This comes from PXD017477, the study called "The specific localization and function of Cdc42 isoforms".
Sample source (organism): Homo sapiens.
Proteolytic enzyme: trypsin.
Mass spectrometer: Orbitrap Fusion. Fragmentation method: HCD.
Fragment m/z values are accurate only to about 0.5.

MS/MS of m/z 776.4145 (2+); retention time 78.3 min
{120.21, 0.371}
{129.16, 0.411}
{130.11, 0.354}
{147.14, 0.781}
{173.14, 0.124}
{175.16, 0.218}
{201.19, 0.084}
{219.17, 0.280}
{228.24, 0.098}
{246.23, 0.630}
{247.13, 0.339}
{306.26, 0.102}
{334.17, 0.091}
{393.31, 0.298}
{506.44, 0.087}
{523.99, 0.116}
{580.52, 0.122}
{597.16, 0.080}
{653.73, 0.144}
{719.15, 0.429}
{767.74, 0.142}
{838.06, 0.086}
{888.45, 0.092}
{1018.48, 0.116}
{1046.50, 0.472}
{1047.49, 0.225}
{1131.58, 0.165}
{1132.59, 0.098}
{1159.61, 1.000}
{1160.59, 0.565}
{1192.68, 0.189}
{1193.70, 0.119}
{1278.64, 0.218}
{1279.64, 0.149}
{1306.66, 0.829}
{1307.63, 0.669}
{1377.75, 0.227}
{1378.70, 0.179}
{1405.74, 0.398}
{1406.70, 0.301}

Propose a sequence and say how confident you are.
* DMLGSLRDSALFVK, probability 0.99

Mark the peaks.
120.21 -> F immonium; 129.16 -> y1-H2O; 147.14 -> y1; 219.17 -> a2; 228.24 -> y2-H2O; 246.23 -> y2; 393.31 -> y3; 506.44 -> y4; 523.99 -> b10 2+; 580.52 -> b11 2+; 597.16 -> y11 2+; 653.73 -> y12 2+ or b12 2+; 719.15 -> y13 2+; 767.74 -> prec-H2O 2+; 888.45 -> b8; 1018.48 -> a10; 1046.50 -> b10; 1047.49 -> b10 isotope; 1131.58 -> a11; 1159.61 -> b11; 1160.59 -> b11 isotope; 1192.68 -> y11; 1193.70 -> y11 isotope; 1278.64 -> a12; 1306.66 -> b12; 1307.63 -> b12 isotope; 1377.75 -> a13; 1405.74 -> b13; 1406.70 -> b13 isotope

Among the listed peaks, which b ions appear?
b8, b10, b11, b12 and b13.